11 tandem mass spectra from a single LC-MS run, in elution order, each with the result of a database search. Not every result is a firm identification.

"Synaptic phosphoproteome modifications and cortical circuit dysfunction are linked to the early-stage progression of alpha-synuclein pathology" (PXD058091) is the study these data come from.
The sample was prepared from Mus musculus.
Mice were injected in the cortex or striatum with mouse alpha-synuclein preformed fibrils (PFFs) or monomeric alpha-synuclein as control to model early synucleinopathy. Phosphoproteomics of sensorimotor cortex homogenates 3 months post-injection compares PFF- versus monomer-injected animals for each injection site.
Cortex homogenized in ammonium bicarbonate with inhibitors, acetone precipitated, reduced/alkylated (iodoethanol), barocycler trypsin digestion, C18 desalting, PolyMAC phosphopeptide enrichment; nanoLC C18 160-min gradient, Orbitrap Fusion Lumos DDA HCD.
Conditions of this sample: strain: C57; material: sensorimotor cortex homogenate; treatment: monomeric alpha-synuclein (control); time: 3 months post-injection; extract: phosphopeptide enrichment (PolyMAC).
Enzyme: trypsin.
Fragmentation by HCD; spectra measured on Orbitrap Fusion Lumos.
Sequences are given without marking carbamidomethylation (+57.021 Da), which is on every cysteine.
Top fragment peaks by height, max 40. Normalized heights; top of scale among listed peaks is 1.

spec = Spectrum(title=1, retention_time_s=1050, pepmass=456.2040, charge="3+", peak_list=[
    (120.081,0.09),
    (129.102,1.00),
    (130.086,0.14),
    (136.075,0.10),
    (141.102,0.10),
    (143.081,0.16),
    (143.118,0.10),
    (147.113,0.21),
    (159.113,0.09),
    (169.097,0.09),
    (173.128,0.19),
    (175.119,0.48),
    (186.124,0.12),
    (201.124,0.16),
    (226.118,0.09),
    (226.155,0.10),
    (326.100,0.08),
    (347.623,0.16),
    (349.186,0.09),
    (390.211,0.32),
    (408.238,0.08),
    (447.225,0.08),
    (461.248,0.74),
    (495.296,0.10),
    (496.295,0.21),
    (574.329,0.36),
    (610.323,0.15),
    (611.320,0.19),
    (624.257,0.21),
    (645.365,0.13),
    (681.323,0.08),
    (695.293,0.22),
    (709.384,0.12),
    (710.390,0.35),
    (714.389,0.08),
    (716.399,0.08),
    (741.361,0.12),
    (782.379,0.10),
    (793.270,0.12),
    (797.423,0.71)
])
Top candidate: S(+79.97)MSHQAAIASQR
Estimated probability: 0.50
Also possible: SMS(+79.97)HQAAIASQR (confidence 0.45)
The fragments leave the site open.
Measured neutral mass: 1365.590 Da
Peak labels under the best match: 175.12 y1, 326.10 b5++, 390.21 y3, 461.25 y4, 574.33 y5, 624.26 b6-H3PO4, 645.37 y6, 695.29 b7-H3PO4, 716.40 y7, 793.27 b7

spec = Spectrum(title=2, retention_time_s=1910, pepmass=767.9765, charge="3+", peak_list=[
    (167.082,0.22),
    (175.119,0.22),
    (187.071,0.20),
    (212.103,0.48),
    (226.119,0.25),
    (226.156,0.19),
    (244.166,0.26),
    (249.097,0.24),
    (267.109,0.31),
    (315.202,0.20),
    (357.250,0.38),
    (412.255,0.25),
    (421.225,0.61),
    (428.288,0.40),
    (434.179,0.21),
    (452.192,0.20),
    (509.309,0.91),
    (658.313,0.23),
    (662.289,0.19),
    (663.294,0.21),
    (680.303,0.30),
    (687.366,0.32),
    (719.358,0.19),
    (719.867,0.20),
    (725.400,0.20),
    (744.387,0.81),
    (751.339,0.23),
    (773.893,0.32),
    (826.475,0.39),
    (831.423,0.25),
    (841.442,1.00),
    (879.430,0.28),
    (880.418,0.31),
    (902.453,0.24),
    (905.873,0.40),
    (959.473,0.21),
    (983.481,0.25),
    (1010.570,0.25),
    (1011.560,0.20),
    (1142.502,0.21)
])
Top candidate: SGSEDEMKDADES(+79.97)PGSGDAPLK
Estimated probability: 0.35
Also possible: SGS(+79.97)EDEMKDADESPGSGDAPLK (confidence 0.30); S(+79.97)GSEDEMKDADESPGSGDAPLK (confidence 0.25)
The fragments leave the site open.
Measured neutral mass: 2300.908 Da
Peak labels under the best match: 357.25 y3, 421.23 y9++, 428.29 y4, 687.37 y7, 744.39 y8, 841.44 y9

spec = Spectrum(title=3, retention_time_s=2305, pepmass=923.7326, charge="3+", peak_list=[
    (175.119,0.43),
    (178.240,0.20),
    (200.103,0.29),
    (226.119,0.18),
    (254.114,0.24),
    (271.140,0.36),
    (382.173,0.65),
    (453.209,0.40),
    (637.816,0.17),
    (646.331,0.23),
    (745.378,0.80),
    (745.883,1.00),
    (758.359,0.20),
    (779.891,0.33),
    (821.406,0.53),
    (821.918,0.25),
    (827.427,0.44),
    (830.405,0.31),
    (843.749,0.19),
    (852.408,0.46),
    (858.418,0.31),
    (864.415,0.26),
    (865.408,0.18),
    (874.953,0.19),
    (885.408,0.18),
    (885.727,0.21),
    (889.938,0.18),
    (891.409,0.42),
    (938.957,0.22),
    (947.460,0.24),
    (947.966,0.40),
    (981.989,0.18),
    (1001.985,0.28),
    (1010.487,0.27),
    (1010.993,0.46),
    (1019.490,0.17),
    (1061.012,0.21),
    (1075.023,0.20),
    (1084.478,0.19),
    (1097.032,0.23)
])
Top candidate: (-17.03)-QAAQATGS(+79.97)PHTS(+79.97)PTHGGGRPMPMPVR
Estimated probability: 0.70
Also possible: (-17.03)-QAAQAT(+79.97)GSPHTS(+79.97)PTHGGGRPMPMPVR (confidence 0.15)
The fragments leave the site open.
Measured neutral mass: 2768.176 Da
Peak labels under the best match: 175.12 y1, 226.12 a3, 254.11 b3, 271.14 internal AAQ, 382.17 b4, 453.21 b5, 637.82 y12-NH3++, 646.33 y12++, 745.38 y14++, 745.88 y14++ isotope, 779.89 y15-H3PO4++, 827.43 y7

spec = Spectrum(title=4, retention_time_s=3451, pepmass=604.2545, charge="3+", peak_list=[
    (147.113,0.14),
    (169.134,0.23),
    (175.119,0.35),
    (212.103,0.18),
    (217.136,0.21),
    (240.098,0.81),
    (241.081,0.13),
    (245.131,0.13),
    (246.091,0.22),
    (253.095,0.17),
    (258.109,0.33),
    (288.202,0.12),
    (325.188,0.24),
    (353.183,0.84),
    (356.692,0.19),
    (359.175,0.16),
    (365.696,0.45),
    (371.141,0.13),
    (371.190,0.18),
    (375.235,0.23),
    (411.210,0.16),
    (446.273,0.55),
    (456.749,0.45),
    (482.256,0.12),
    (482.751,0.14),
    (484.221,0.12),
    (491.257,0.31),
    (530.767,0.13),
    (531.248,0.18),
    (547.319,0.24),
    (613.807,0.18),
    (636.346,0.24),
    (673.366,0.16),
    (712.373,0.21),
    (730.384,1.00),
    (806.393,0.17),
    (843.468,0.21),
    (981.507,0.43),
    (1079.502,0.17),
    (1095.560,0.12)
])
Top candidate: EQLMNSS(+79.97)LGS(+79.97)GTASLR
Estimated probability: 0.60
Also possible: EQLMNS(+79.97)SLGS(+79.97)GTASLR (confidence 0.40)
The fragments leave the site open.
Measured neutral mass: 1809.742 Da
Peak labels under the best match: 175.12 y1, 217.14 internal LM-CO, 240.10 b2-H2O, 241.08 b2-NH3, 245.13 internal LM, 246.09 internal MN, 258.11 b2, 288.20 y2, 353.18 b3-H2O, 359.18 internal LMN, 365.70 y8-H3PO4++, 371.19 b3, 375.24 y3, 446.27 y4, 484.22 b4-H2O, 547.32 y5, 673.37 y7-H3PO4, 730.38 y8-H3PO4, 843.47 y9-H3PO4

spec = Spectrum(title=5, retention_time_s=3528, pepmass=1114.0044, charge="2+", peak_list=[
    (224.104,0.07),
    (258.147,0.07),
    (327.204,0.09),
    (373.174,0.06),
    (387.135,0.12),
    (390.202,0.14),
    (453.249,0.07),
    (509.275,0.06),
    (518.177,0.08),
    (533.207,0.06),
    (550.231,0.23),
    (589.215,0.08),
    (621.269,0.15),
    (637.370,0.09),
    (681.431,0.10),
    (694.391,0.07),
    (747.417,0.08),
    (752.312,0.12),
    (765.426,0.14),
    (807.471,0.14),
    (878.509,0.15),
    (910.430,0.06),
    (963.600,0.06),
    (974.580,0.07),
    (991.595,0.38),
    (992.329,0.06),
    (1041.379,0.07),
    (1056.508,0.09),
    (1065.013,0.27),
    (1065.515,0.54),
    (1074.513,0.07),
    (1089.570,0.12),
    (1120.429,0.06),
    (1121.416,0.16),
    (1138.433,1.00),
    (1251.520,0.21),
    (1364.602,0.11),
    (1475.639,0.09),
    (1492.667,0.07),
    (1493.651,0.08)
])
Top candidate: ALGS(+79.97)PTKQLLPCEMACNEK
Estimated probability: 0.85
Also possible: ALGSPT(+79.97)KQLLPCEMACNEK (confidence 0.15)
The fragments leave the site open.
Mods: phosphorylation on S4 | Calculated monoisotopic mass: 2225.9884 Da | Matched intensity: 84% | Measured neutral mass: 2225.994 Da | Order not shown by the fragments: A1-K7, C12-E13, N17-K19
Peak labels under the best match: 258.15 y2-H2O, 327.20 internal PTK, 373.17 y3-NH3, 387.14 internal PCE, 390.20 y3, 509.28 b6-H3PO4, 518.18 internal PCEM, 533.21 y4-NH3, 550.23 y4, 589.22 internal PCEMA, 621.27 y5, 637.37 b7-H3PO4, 681.43 internal PTKQLL, 752.31 y6, 765.43 b8-H3PO4, 878.51 b9-H3PO4, 991.60 b10-H3PO4, 1041.38 y8, 1065.01 p-H3PO4++, 1065.52 p-H3PO4++ isotope, 1089.57 b10, 1120.43 y9-H2O, 1121.42 y9-NH3, 1138.43 y9, 1251.52 y10, 1364.60 y11, 1475.64 y12-NH3, 1492.67 y12

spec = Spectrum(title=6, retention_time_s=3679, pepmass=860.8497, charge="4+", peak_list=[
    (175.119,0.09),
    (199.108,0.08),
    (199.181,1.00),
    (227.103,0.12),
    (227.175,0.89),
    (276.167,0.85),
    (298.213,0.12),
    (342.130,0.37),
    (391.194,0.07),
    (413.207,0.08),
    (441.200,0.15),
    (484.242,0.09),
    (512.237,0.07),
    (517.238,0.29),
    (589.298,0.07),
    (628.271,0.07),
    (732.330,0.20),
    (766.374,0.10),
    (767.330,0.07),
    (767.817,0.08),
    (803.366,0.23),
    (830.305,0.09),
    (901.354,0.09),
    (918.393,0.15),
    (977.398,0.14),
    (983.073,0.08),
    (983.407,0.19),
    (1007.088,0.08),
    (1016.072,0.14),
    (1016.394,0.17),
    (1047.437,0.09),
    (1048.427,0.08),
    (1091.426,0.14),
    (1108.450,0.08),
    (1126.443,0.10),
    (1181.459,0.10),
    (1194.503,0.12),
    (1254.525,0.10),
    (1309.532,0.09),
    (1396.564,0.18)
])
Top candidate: LLAPEDVKQS(+79.97)PDEFCHSDFEDASQGS(+79.97)DTR
Estimated probability: 0.95
Mods: phosphorylation on S10 and phosphorylation on S26 | Calculated monoisotopic mass: 3439.3589 Da | Matched intensity: 73% | Measured neutral mass: 3439.370 Da | Order not shown by the fragments: P4-A22, S23-S26
Peak labels: 175.12 y1, 199.11 internal PE-CO, 199.18 a2, 227.10 internal PE, 227.18 b2, 276.17 y2, 298.21 b3, 342.13 internal PED, 391.19 y3, 441.20 internal PEDV, 517.24 y5-H3PO4, 732.33 y7-H3PO4, 803.37 y8-H3PO4, 830.31 y7, 918.39 y9-H3PO4, 1047.44 y10-H3PO4, 1091.43 y19-H3PO4++, 1194.50 y11-H3PO4, 1309.53 y12-H3PO4, 1396.56 y13-H3PO4

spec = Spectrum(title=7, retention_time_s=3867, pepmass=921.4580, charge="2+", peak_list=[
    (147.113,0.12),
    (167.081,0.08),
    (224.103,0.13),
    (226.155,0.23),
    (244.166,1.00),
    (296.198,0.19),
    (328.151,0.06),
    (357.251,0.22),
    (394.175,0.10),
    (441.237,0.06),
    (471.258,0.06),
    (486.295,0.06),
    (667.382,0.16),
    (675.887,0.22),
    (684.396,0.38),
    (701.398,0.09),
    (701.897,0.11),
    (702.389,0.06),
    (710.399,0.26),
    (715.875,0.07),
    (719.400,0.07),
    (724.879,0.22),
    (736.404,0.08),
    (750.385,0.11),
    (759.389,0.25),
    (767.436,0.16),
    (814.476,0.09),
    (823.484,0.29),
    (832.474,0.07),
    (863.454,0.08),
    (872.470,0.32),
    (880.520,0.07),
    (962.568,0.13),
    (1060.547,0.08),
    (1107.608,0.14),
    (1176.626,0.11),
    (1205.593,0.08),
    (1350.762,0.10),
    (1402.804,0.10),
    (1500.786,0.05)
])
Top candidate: LLS(+79.97)PGTSKIT(+79.97)PTELPK
Estimated probability: 0.98
Mods: phosphorylation on S3 and phosphorylation on T10 | Calculated monoisotopic mass: 1840.8988 Da | Matched intensity: 64% | Measured neutral mass: 1840.901 Da | Order not shown by the fragments: L1-S3, P4-T10, P11-T12
Peak labels: 147.11 y1, 226.16 y2-H2O, 244.17 y2, 296.20 b3-H3PO4, 328.15 internal PTE, 357.25 y3, 394.18 b3, 441.24 internal PTEL, 471.26 internal PGTSK, 486.30 y4, 675.89 y13-H3PO4++, 684.40 y6, 715.88 y13-H2O++, 724.88 y13++, 759.39 y14-H3PO4++, 767.44 y7-H3PO4, 872.47 p-H3PO4++, 880.52 y8-H3PO4, 1060.55 b10-H3PO4, 1350.76 y13-H3PO4, 1500.79 b14-H3PO4

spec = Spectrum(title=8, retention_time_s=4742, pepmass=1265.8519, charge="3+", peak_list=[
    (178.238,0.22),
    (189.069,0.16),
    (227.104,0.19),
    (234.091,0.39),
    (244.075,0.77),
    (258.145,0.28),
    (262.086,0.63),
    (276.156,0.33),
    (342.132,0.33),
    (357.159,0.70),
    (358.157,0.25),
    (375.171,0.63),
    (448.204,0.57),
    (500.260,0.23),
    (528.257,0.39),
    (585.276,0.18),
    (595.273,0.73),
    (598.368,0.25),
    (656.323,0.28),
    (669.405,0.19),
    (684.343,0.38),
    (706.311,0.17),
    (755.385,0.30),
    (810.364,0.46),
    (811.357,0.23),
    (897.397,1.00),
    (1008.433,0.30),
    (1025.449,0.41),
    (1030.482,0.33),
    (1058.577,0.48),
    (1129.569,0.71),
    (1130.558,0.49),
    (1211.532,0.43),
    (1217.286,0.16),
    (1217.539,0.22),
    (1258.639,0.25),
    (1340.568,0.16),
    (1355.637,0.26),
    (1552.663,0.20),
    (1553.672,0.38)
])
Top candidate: CTIAGVAYGHVPEPEDYGCS(+79.97)PDEWQSSQFGDEK
Estimated probability: 0.90
Mods: phosphorylation on S20 | Calculated monoisotopic mass: 3794.5178 Da | Matched intensity: 62% | Measured neutral mass: 3794.534 Da | Order not shown by the fragments: C1-T2, A4-H10, V11-E13, P14-S20, P21-D22, S27-Q28, G30-D31, E32-K33
Peak labels: 227.10 internal PE, 234.09 a2, 244.08 b2-H2O, 258.15 y2-H2O, 262.09 b2, 276.16 y2, 342.13 internal PED, 357.16 b3-H2O, 375.17 b3, 448.20 y4, 595.27 y5, 706.31 y6-NH3, 810.36 y7, 897.40 y8, 1008.43 y9-NH3, 1025.45 y9, 1030.48 b10, 1211.53 y10, 1340.57 y11, 1355.64 b13, 1552.66 y13

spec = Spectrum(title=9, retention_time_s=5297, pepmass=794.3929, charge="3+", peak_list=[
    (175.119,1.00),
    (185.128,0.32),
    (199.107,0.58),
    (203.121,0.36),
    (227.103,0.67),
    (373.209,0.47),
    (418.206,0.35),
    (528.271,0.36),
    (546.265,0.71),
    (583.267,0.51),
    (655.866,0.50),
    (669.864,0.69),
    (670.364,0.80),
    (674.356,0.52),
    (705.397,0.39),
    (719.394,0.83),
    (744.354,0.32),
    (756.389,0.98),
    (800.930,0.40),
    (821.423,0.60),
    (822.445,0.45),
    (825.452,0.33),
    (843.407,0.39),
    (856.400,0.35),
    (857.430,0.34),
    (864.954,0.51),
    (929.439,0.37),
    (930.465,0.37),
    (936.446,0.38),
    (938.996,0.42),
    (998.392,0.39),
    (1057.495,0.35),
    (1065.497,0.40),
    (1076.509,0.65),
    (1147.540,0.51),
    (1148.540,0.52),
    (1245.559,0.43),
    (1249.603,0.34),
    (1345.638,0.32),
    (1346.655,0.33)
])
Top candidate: LAAS(+79.97)LGFSVDKLQNIADANPEK
Estimated probability: 0.60
Also possible: another sequence or form (confidence 0.40)
Measured neutral mass: 2380.157 Da
Peak labels: 185.13 b2, 373.21 y3, 744.35 y7, 821.42 y15++, 857.43 y8

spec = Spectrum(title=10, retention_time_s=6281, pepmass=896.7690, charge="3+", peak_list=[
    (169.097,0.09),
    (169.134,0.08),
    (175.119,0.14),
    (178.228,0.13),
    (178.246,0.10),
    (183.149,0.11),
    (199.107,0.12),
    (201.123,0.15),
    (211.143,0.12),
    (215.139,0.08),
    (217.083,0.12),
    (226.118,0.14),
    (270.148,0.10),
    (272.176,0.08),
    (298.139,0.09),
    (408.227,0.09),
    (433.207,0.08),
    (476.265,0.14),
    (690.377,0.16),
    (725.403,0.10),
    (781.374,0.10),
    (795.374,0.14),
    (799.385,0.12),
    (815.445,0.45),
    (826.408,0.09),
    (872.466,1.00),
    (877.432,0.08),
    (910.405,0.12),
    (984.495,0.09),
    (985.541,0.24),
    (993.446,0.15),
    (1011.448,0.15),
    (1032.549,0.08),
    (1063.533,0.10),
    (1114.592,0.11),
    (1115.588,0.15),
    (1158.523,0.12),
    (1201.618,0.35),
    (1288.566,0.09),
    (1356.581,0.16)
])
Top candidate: KGSLS(+79.97)IEDTFESISELGPLELMGR
Estimated probability: 0.50
Also possible: KGS(+79.97)LSIEDTFESISELGPLELMGR (confidence 0.35)
The fragments leave the site open.
Measured neutral mass: 2687.285 Da
Peak labels under the best match: 169.10 b2-NH3, 175.12 y1, 183.15 internal PL-CO, 201.12 internal SL, 211.14 internal PL, 217.08 internal DT, 408.23 y7++, 476.27 y4, 795.37 b7, 815.45 y7, 872.47 y8, 910.41 b8, 985.54 y9, 993.45 b9-H2O, 1011.45 b9, 1114.59 y10, 1115.59 y10 isotope, 1158.52 b10, 1201.62 y11, 1356.58 b12-H2O

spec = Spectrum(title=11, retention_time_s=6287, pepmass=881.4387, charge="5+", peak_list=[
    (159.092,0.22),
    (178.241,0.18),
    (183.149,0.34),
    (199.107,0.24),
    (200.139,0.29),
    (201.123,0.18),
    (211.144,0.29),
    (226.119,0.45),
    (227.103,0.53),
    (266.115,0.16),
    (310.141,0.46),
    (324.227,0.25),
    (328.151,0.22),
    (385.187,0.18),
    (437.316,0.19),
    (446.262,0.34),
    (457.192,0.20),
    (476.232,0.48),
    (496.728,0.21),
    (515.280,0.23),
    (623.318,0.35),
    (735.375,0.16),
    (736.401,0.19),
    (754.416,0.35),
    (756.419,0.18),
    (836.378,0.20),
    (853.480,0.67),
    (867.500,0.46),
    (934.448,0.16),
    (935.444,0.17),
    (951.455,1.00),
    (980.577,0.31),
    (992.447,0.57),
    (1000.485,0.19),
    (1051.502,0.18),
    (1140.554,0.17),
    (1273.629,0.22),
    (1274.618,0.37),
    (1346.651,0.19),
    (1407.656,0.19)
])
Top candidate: EGPFPLILLPQFGGYWIEGTNHEISSLPETEPLQS(+79.97)PTTK
Estimated probability: 0.60
Also possible: another sequence or form (confidence 0.40)
Measured neutral mass: 4402.157 Da
Peak labels: 159.09 Imm-W, 183.15 internal PL-CO, 199.11 internal PT, 201.12 internal IS, 211.14 internal PL, 226.12 internal PQ, 227.10 internal PE, 266.12 b3-H2O, 310.14 internal PET-H2O, 324.23 internal PLI, 328.15 internal PET, 437.32 internal PLIL, 446.26 y4, 457.19 internal PETE, 476.23 y8++, 515.28 y5-H3PO4, 623.32 b6-H2O, 736.40 b7-H2O, 754.42 b7, 853.48 y8-H3PO4, 867.50 b8, 951.46 y8, 980.58 b9, 1407.66 y12